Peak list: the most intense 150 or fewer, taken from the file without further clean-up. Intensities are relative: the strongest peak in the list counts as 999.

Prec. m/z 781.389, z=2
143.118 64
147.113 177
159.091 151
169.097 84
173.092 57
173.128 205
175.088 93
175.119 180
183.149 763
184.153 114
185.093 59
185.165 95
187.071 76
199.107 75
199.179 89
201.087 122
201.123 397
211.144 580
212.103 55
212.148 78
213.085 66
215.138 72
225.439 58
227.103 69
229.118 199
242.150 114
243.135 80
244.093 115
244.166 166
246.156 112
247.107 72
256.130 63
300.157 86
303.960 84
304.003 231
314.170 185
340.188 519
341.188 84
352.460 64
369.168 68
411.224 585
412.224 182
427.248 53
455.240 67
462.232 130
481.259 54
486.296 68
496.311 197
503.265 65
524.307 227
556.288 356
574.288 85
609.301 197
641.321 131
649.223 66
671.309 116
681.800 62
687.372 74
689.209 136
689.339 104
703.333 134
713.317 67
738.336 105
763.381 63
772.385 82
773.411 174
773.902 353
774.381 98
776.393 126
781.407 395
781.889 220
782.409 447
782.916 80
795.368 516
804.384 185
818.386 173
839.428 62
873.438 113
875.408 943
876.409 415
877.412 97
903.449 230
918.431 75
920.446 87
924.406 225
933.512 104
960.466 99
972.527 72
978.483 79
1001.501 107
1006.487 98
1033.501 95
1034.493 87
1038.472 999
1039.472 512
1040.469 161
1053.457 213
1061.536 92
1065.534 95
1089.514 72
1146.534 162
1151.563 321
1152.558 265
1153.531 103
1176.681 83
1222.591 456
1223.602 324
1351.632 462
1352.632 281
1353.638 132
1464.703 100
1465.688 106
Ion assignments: y1 = 175.119; y2 = 246.156; y4 = 556.288; y5 = 671.309; y6 = 818.386; y7 = 875.408; y8 = 1038.472; y9 = 1151.563; y10 = 1222.591; y11 = 1351.632; y12 = 1464.703; b2 = 211.144; b3 = 340.188; b4 = 411.224; b5 = 524.307; b6 = 687.372; b9 = 1006.487; a2 = 183.149; a5 = 496.311; prec-H2O++ = 772.385; int EA-CO = 173.092; int EA = 201.087; int LE-CO = 215.138; int LE = 243.135; int LEA = 314.170; a2 13C = 184.153; b2 13C = 212.148; b3 13C = 341.188; b4 13C = 412.224; y7 13C = 876.409; y7 13C2 = 877.412; y8 13C = 1039.472; y8 13C2 = 1040.469; y9 13C = 1152.558; y10 13C = 1223.602; y11 13C = 1352.632; y11 13C2 = 1353.638
Peptide call: PLEALYGFDYFAR - very high, 99%
Calculated monoisotopic mass: 1560.7613 Da | Intensity explained: 52% | Protein: Biphenyl hydrolase like (BPHL, F1MFG7)

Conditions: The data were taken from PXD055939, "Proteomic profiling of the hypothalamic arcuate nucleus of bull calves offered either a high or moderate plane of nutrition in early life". The sample was taken from Bos taurus. Sample details: material: hypothalamic arcuate nucleus. The protein sample was treated with trypsin for digestion. Instrument: Q Exactive HF; fragmentation: HCD.